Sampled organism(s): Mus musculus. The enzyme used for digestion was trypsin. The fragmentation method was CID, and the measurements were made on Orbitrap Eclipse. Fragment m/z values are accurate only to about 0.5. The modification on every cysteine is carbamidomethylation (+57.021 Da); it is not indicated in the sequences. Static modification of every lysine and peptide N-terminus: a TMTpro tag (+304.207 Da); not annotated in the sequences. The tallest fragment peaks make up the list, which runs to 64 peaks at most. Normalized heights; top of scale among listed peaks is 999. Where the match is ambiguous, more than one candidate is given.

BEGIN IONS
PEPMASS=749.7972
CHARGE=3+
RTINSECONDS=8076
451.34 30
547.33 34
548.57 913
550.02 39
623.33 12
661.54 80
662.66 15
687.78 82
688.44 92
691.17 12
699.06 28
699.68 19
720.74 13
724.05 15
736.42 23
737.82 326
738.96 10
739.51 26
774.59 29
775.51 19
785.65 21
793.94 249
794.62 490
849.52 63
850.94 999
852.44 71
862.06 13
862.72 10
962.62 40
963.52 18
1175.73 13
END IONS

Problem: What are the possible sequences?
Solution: TYEKLTEIIPK
Probability: 0.99
Other contenders: -

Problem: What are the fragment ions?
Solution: 451.34 -> y1, 548.57 -> y2, 661.54 -> y3, 774.59 -> y4, 737.82 -> b7^2+, 793.94 -> b8^2+, 850.94 -> b9^2+, 662.66 -> y3 iso1

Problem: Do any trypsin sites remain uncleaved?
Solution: 1, on the C-terminal side of K4.